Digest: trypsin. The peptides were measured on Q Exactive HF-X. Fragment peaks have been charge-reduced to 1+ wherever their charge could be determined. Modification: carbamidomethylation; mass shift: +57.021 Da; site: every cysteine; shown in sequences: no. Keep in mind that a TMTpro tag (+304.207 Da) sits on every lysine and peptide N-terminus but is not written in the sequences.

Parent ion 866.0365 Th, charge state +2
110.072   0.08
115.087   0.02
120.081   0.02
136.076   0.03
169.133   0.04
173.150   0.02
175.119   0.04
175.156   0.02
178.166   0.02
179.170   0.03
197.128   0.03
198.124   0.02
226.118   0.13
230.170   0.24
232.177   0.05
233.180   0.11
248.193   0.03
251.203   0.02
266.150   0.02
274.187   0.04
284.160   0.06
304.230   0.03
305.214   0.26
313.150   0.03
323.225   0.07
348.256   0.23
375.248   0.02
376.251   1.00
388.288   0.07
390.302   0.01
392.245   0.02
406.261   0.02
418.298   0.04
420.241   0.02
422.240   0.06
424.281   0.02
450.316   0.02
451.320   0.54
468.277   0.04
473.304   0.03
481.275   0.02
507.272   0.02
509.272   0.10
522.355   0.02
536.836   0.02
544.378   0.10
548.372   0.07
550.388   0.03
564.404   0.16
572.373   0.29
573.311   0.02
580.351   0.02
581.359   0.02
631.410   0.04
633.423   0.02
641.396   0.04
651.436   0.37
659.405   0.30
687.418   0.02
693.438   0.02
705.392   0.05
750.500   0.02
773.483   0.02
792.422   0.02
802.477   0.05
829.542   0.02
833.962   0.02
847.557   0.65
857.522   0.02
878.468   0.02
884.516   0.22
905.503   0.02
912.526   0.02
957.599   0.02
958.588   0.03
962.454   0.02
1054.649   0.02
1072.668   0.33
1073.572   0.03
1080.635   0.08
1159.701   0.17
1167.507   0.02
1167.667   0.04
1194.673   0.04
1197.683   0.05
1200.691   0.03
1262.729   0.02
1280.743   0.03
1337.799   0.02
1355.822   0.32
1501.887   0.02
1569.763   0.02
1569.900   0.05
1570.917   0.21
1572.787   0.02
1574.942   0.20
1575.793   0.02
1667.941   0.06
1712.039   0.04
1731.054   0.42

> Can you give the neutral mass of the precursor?
By the relation M = (m/z − 1.00728) × 2, M is 1730.058 Da.

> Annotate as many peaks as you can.
internal-PV-28 (169.13), internal-PV (197.13), internal-PQ-28 (198.12), internal-PQ (226.12), internal-PVS-18 (266.15), internal-PVS (284.16), intact tag (305.21), internal-SPQ (313.15), a1 (348.26), b1 (376.25), internal-PQPV (422.24), y5^2+ (424.28), y1 (451.32), b2 (473.30), internal-PVSPQ (509.27), y7^2+ (536.84), a3 (544.38), y2 (564.40), b3 (572.37), y8^2+ (580.35), a4 (631.41), y3-18 (633.42), b4-18 (641.40), y3 (651.44), b4 (659.41), y4 (750.50), y5-18 (829.54), y5 (847.56), precursor-17^2+ (857.52), b6 (884.52), y6-18 (957.60), y6-17 (958.59), y7-18 (1054.65), y7 (1072.67), b8 (1080.64), y8 (1159.70), b9 (1167.67), b10 (1280.74), y10-18 (1337.80), y10 (1355.82), precursor (1731.05)

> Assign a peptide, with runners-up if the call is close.
APVSPQPVSIK
Posterior probability: 99%

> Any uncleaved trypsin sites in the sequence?
No.

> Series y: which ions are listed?
y1, y2, y3, y4, y5, y7, y8 and y10.